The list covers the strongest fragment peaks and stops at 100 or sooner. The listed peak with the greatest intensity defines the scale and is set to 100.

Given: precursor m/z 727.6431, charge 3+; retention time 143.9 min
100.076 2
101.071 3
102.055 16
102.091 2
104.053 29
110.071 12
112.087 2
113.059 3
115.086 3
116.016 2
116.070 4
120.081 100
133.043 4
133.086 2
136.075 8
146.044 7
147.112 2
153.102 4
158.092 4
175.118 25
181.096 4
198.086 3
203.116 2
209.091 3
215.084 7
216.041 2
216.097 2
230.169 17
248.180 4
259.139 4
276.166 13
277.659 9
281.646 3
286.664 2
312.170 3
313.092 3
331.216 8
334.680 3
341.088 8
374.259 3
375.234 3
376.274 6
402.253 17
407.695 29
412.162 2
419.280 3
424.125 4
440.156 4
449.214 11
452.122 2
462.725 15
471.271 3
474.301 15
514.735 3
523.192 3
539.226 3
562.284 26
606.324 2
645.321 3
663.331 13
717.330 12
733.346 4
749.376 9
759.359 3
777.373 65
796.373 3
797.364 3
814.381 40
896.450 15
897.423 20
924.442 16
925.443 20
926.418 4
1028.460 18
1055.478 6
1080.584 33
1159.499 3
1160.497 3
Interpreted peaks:
- 104.053: immonium M
- 112.087: immonium R-NH3
- 120.081: immonium F
- 133.043: immonium C(cam)
- 136.075: immonium Y
- 158.092: y1-NH3
- 175.118: y1
- 198.086: internal TN-H2O
- 216.041: immonium Y(ph)
- 216.097: internal TN
- 230.169: whole tag
- 259.139: y2-NH3
- 276.166: y2
- 313.092: internal PY[Phospho]-CO
- 331.216: b1
- 341.088: internal PY[Phospho]
- 374.259: a2
- 375.234: y3
- 402.253: b2
- 407.695: y6²⁺
- 440.156: internal PY[Phospho]V
- 449.214: y7-H3PO4²⁺
- 474.301: y4
- 514.735: y8-H3PO4²⁺
- 523.192: internal C[Carbamidomethyl]TNF
- 539.226: internal PY[Phospho]VV
- 562.284: b3
- 645.321: b4-H2O
- 663.331: b4
- 717.330: y5
- 749.376: a5
- 759.359: b5-H2O
- 777.373: b5
- 796.373: y6-H2O
- 814.381: y6
- 896.450: a6
- 897.423: y7-H3PO4
- 924.442: b6
- 1028.460: y8-H3PO4
- 1055.478: b7
- 1159.499: y9-H3PO4
- 1160.497: y9-H3PO4 13C
Leading candidate: [TMT6plex]-TAC[Carbamidomethyl]TNFMMT[Phospho]PY[Phospho]VVTR
Reliability: confident, 99%
Monoisotopic mass: 2179.9110 Da; Error: -1.6 ppm; Explained intensity: 74%; Bond coverage: 13 of 14; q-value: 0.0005; Protein: Mitogen-activated protein kinase 9 (Mapk9, Q9WTU6); Protein's organism: Mus musculus

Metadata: Organism of origin: Mus musculus. The proteins were cleaved with trypsin. MS2 fragmentation method: HCD.